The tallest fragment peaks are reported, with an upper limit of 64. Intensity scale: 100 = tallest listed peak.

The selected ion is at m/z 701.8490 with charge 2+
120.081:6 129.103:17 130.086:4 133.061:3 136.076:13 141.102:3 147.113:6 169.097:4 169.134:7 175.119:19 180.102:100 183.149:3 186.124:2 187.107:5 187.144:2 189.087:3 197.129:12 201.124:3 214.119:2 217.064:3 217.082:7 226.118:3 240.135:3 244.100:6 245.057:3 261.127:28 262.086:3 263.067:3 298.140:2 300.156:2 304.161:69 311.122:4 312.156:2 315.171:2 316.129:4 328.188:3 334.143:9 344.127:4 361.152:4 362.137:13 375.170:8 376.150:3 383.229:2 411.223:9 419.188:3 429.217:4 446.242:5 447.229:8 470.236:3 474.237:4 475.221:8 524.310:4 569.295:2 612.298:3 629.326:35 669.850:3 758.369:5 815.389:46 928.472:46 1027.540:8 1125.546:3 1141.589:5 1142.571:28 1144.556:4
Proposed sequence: IM(+15.99)N(+0.98)VIGEPIDER
Chance of being right: 99%
Other candidates: -
Modified residues: oxidation on M2 and deamidation on N3
Share of listed intensity explained: 56%
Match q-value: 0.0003
Source protein: ATP synthase F(1) complex catalytic subunit beta, mitochondrial (Atp5f1b, P56480)
Observed mass: 1401.683 Da
Stretches of unproven order: I1-M2, P8-I9
Ion assignments: y1 (175.119); b2-64 (197.129); b2 (261.127); internal-M(+15.99)N(+0.98) (263.067); internal-IGE (300.156); y2 (304.161); b3-64 (312.156); internal-N(+0.98)VI (328.188); internal-M(+15.99)N(+0.98)V (362.137); b3 (376.150); b4-64 (411.223); y3 (419.188); a4 (447.229); b4 (475.221); b5-64 (524.310); y5-17 (612.298); y5 (629.326); precursor-64^2 (669.850); y6 (758.369); y7 (815.389); y8 (928.472); y9 (1027.540); y10-17 (1125.546); y10 (1142.571)

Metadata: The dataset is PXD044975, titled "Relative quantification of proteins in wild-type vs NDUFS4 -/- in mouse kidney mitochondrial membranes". The material is from Mus musculus. Enzyme used for proteolysis: trypsin. Instrument used: Q Exactive HF. Fragmentation used: HCD.